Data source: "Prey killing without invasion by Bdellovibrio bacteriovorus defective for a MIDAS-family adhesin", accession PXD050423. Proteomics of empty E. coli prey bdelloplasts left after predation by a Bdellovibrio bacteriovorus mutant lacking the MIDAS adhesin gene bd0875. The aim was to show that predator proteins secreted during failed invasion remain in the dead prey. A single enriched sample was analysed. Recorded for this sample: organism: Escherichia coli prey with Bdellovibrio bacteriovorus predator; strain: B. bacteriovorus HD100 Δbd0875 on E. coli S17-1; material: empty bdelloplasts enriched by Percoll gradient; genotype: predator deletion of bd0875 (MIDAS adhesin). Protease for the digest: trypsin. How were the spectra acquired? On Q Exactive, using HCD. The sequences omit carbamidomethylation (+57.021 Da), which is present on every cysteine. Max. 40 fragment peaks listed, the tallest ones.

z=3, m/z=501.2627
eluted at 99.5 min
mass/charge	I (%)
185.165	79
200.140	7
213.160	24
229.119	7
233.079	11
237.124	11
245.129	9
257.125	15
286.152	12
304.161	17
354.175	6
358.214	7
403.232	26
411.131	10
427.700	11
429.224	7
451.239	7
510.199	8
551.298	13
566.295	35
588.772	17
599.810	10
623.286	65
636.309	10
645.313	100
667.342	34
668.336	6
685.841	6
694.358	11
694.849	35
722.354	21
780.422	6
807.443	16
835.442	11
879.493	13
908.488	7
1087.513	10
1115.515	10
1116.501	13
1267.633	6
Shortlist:
  LVLCDVLTYVER + a sodium ion in place of a proton (+21.982 Da) (site open) | fairly confident, 90%
Annotation: a2 (185.17), b2 (213.16), int. VE (229.12), y2-H2O (286.15), y2 (304.16), y3 (403.23), int. LCD[Cation:Na] (411.13), int. VLCD[Cation:Na] (510.20), y4 (566.30), y9^2 (588.77), b5 (623.29), y10-H2O^2 (636.31), y10^2 (645.31), y5 (667.34), y11-H2O^2 (685.84), a6 (694.36), y11^2 (694.85), b6 (722.35), y6 (780.42), a7 (807.44), b7 (835.44), y7 (879.49)